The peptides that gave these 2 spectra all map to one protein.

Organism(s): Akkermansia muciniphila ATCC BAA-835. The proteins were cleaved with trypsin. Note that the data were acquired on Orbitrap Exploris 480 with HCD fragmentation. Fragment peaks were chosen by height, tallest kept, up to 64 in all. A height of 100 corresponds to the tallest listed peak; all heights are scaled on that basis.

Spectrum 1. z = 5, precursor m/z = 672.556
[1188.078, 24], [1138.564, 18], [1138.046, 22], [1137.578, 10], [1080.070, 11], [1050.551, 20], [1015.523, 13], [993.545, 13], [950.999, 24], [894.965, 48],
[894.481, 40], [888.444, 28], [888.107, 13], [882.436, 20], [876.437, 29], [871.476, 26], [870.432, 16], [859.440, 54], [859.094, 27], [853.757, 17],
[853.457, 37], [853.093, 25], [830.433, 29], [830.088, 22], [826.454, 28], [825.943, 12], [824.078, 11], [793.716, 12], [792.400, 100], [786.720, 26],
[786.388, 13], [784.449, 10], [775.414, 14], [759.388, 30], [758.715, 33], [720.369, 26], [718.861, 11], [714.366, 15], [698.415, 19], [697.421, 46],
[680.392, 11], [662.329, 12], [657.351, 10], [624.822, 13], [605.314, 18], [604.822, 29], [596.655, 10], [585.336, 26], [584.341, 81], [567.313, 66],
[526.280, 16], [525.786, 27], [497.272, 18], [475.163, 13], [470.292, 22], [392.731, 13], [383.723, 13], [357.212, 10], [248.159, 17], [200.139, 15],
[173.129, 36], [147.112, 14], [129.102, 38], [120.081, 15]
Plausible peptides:
1) KDLLNISSLTDEEIHTLLDSAGPMKELFTK, probability 99%
Peak identities:
y1: 147.112
y2: 248.159
y8: 993.545
y8++: 497.272
y9: 1050.551
y9++: 525.786
y11++: 604.822
y12++: 662.329
y13++: 718.861
y14++: 775.414
y15++: 825.943
y16++: 894.481
y16+++: 596.655
y17++: 950.999
y18++: 1015.523
y19++: 1080.070
y19+++: 720.369
y20++: 1137.578
y20+++: 758.715
y21++: 1188.078
y21+++: 792.400
y22+++: 830.088
y23+++: 859.094
y24+++: 888.107
b3: 357.212
b4: 470.292
b5: 584.341
b6: 697.421
b7: 784.449
b7++: 392.731
b8: 871.476
y1-H2O: 129.102
b5-NH3: 567.313
b6-NH3: 680.392
b7-H2O++: 383.723
b8-H2O: 853.457
int. TDEE: 475.163
immonium F: 120.081
y24+++ iso1: 888.444

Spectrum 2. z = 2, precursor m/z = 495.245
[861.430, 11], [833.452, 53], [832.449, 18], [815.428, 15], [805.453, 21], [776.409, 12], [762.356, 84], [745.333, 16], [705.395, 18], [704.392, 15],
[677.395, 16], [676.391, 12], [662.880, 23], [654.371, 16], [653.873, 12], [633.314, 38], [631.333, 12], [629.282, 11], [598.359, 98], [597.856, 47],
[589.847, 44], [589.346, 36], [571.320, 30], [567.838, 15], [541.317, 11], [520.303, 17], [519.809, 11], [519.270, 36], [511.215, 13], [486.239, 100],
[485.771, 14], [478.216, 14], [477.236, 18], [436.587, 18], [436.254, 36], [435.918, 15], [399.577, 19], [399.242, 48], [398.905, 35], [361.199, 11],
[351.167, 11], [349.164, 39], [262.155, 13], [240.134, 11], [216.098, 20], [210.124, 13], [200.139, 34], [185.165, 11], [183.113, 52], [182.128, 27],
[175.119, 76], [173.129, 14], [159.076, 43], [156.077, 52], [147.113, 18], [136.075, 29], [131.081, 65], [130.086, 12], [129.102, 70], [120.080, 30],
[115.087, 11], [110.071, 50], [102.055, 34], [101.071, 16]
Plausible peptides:
1) QVENGIACR, probability 99%
Peak identities:
y1: 175.119
y3: 349.164
y5: 519.270
y6: 633.314
y7: 762.356
y8: 861.430
y7-NH3: 745.333
b2-H2O: 210.124
b5-NH3: 511.215
a1: 101.071
a2: 200.139
parent-H2O++: 486.239
immonium E: 102.055

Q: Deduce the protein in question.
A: Aspartate carbamoyltransferase catalytic subunit (pyrB, B2ULR3).

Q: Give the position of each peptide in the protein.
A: KDLLNISSLTDEEIHTLLDSAGPMKELFTK (6-35), QVENGIACR (288-296).

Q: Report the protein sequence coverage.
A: The protein has 309 residues and they cover 39 of them (13%).